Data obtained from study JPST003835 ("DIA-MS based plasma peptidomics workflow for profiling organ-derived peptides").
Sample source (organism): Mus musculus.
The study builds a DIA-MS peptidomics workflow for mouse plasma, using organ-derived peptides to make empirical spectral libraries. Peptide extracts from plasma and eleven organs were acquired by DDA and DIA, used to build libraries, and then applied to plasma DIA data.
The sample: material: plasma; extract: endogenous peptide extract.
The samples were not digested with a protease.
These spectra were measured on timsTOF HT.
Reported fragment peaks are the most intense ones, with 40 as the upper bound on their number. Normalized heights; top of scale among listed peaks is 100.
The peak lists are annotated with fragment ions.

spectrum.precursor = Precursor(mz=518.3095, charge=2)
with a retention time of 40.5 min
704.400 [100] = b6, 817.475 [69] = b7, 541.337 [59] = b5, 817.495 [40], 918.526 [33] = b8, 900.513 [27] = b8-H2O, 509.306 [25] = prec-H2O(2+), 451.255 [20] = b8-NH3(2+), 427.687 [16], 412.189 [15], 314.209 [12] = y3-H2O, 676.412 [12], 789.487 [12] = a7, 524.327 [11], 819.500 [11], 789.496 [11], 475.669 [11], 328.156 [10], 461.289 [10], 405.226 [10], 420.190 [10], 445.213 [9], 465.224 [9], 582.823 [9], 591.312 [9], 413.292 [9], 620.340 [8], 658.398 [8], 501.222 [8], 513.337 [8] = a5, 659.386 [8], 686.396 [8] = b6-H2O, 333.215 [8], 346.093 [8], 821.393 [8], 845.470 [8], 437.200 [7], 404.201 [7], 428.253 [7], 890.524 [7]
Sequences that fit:
  KGILEYLTV | fairly confident, 95%
PTMs: none; Chemical formula: C49H82N10O14; Intensity explained: 55%; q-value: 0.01; Source protein: Vinculin (Vcl, Q64727); Precursor neutral mass: 1034.604 Da; Order not shown by the fragments: K1-E5